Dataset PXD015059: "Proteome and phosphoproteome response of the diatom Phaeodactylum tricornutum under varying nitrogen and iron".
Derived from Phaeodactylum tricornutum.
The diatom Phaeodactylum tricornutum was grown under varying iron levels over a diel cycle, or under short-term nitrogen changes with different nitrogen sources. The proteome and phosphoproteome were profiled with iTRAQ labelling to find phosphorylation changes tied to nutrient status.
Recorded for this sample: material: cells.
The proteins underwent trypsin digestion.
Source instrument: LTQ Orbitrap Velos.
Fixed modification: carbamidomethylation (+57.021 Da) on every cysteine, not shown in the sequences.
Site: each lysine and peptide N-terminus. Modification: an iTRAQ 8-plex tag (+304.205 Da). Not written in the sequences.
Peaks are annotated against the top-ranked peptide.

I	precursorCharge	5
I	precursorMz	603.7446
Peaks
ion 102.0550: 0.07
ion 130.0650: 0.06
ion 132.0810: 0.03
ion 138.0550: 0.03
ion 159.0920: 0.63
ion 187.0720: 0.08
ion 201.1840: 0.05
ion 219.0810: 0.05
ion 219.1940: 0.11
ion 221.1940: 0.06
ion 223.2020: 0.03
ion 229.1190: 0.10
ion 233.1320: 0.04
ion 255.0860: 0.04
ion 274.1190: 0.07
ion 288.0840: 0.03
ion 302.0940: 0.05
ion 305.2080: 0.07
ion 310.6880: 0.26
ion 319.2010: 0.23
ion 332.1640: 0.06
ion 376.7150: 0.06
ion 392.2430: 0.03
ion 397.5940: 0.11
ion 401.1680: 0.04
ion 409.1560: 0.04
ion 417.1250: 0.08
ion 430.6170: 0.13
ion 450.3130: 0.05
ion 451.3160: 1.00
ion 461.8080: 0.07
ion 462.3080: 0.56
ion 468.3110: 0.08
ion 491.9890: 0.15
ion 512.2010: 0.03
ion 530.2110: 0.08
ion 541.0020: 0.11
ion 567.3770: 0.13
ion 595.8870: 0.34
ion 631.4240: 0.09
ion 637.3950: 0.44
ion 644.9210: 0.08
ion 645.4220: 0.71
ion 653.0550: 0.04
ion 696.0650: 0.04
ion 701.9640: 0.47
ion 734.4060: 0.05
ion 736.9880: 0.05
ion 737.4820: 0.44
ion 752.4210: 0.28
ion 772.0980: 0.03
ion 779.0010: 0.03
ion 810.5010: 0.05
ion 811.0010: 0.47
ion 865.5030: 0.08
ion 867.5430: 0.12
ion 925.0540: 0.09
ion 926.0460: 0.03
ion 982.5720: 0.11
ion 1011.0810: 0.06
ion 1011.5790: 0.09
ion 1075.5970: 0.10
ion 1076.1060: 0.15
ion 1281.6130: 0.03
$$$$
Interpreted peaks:
102.06 imm(E)
159.09 imm(W)
187.07 internal GE
219.08 internal AM[Oxidation]
229.12 internal ID
288.08 internal DDG
310.69 y2-NH3^2
319.20 y2^2
332.16 internal LAM[Oxidation]
376.72 y3^2
392.24 b1
401.17 internal IDDG
417.13 internal DDGE
451.32 y1
462.31 b3^2
567.38 b5^2
595.89 b6^2
637.40 y2
645.42 b7^2
701.96 b8^2
734.41 y3-H2O
737.48 b9^2
752.42 y3
811.00 b10^2
865.50 y4
867.54 b11^2
925.05 b12^2
982.57 b13^2
1011.08 b14^2
1011.58 b14^2 iso1
1075.60 b15^2
1076.11 b15^2 iso1
1281.61 y8
Candidates:
* SVKPLGVLAM[Oxidation]IDDGELDWK (confidence 99%)
PTMs: oxidation on M10; Precursor error: -2.0 ppm; Matched intensity: 79%; Cleavages seen: 16 of 18; Measured neutral mass: 3013.687 Da; Order not fixed by the main ion series: V2-K3, P4-L5